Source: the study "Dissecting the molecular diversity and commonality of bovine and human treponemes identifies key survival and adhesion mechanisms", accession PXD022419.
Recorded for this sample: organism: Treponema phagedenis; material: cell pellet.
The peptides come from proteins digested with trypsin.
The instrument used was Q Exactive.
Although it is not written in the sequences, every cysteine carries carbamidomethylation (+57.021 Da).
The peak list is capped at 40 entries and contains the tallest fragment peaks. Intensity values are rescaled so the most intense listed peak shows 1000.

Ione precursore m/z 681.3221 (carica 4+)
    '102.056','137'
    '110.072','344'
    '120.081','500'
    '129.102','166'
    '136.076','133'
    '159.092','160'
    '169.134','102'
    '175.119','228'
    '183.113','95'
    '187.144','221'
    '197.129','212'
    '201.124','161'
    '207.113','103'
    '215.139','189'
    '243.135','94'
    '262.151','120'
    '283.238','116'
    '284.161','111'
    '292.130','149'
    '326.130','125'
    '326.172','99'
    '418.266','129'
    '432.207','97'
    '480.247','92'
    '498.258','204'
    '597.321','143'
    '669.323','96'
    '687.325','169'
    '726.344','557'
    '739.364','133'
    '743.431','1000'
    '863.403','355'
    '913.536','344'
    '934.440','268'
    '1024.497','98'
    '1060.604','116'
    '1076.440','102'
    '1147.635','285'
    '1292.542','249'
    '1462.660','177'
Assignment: EVTEANLIENFGIENDAHGGNWHR
Certainty: very likely
Modifications: none
Molecular formula: C117H172N36O40
Monoisotopic mass: 2721.2532 Da
Intensity explained: 47%
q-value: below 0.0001
Protein match: MOSC domain protein (FUT82_13405, A0A0B7GUE3)
Measured neutral mass: 2721.259 Da
Order not shown by the fragments: E1-F11, G12-I13, E14-D16, G20-N21, W22-H23
Explained peaks: 102.056 -> a1, 110.072 -> H immonium, 120.081 -> F immonium, 159.092 -> W immonium, 175.119 -> y1, 201.124 -> a2, 243.135 -> IE internal, 432.207 -> y7^2, 480.247 -> y3-H2O, 498.258 -> y3, 669.323 -> y5, 726.344 -> y6, 739.364 -> b7-H2O, 863.403 -> y7, 934.440 -> y8, 1292.542 -> y11, 1462.660 -> y13
Likely co-fragmented peptide: LTSFGLPVETAVK, charge 2, m/z 681.39; its peaks: 215.139 -> b2, 418.266 -> y4, 743.431 -> y7, 913.536 -> y9, 1060.604 -> y10, 1147.635 -> y11